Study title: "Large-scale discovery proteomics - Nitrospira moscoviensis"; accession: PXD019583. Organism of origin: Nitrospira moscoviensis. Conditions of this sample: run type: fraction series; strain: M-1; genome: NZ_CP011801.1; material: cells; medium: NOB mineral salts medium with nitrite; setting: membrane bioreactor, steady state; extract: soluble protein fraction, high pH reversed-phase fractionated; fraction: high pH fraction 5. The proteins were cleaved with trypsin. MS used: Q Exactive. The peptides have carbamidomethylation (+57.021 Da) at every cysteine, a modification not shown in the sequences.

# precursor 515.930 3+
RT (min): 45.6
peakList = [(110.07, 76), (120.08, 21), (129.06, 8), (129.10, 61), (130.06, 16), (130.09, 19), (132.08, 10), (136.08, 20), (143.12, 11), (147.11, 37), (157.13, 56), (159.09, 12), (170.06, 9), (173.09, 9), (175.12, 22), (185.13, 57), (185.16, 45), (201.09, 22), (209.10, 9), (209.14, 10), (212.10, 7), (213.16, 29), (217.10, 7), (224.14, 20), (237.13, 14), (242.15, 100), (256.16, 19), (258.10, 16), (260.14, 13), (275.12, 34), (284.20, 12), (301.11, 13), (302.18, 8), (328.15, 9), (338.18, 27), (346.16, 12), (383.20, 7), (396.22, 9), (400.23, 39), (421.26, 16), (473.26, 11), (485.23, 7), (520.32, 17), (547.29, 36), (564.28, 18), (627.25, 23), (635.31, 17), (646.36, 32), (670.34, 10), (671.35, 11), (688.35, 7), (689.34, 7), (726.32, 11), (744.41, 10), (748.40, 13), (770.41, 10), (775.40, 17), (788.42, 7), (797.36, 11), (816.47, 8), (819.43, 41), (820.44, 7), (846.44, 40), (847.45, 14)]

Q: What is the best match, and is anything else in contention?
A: HVLAVTQAVCEYR [0.99]

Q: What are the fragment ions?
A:
175.12: y1
338.18: y2
627.25: y4
726.32: y5
797.36: y6
237.13: b2
421.26: b4
520.32: b5
302.18: b6-H2O++
209.14: a2
110.07: imm H
136.08: imm Y
Likely interfering peptide: ALAEVFPAGR (2+), giving b2 185.13, b3 256.16, y4 400.23, y5 547.29, y6 646.36, y7 775.40